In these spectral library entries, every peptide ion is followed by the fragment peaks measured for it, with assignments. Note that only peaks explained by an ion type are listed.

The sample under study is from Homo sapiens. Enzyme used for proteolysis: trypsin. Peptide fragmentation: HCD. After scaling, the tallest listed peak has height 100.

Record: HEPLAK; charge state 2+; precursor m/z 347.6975
110.072 <56> "Imm-H"
129.102 <47> "y1-H2O"
130.086 <47> "y1-NH3"
147.113 <37> "y1"
183.149 <12> "internal PL-CO"
200.140 <11> "y2-H2O"
201.124 <6> "y2-NH3"
211.144 <19> "internal PL"
218.150 <35> "y2"
239.114 <30> "a2"
249.098 <50> "b2-H2O"
267.109 <100> "b2"
282.181 <15> "internal PLA"
331.234 <8> "y3"
428.287 <30> "y4"
449.251 <6> "a4"
477.244 <22> "b4"
520.289 <5> "a5"
530.271 <4> "b5-H2O"
539.320 <14> "y5-H2O"
548.284 <11> "b5"
557.331 <6> "y5"
Estimated confidence: almost certain, 99%

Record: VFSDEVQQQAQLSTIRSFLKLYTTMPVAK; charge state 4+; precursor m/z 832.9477
120.081 <59> "Imm-F"
129.103 <16> "y1-H2O"
136.076 <6> "Imm-Y"
147.113 <9> "y1"
201.124 <11> "y2-NH3"
203.067 <12> "internal SD"
218.150 <14> "y2"
219.150 <100> "a2"
228.134 <7> "internal VQ"
245.078 <9> "internal DE"
247.145 <44> "b2"
257.125 <8> "internal QQ"
332.109 <32> "internal SDE"
334.176 <8> "b3"
350.135 <7> "internal FSD"
414.272 <28> "y4"
431.180 <20> "internal SDEV"
449.203 <6> "b4"
479.178 <11> "internal FSDE"
550.250 <7> "a5"
560.236 <10> "b5-H2O"
578.248 <15> "b5"
646.364 <9> "y6"
677.314 <9> "b6"
747.408 <19> "y7"
756.770 <7> "y20^3"
799.458 <10> "y21^3"
828.698 <8> "precursor-NH3^4"
828.948 <14> "precursor-NH3^4+i"
842.141 <14> "y22^3"
884.827 <21> "y23^3"
910.473 <27> "y8"
917.851 <18> "y24^3"
960.871 <8> "y25^3"
978.558 <13> "y17^2"
979.060 <21> "y17^2+i"
999.216 <9> "y26^3"
1028.212 <59> "y27^3"
1035.097 <13> "y18^2"
1077.244 <12> "y28^3"
1099.125 <15> "y19^2"
1134.650 <21> "y20^2"
1198.684 <20> "y21^2"
1254.188 <9> "y22-NH3^2"
1262.712 <16> "y22^2"
1326.739 <12> "y23^2"
Estimated confidence: almost certain, 99%

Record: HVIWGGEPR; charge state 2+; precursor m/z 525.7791
110.072 <52> "Imm-H"
158.093 <3> "y1-NH3"
175.119 <22> "y1"
209.141 <82> "a2"
237.135 <58> "b2"
255.146 <16> "y2-NH3"
272.173 <69> "y2"
332.209 <37> "b3-H2O"
350.221 <6> "b3"
515.260 <15> "y5"
701.340 <44> "y6"
814.425 <100> "y7"
913.490 <22> "y8"
Estimated confidence: almost certain, 99%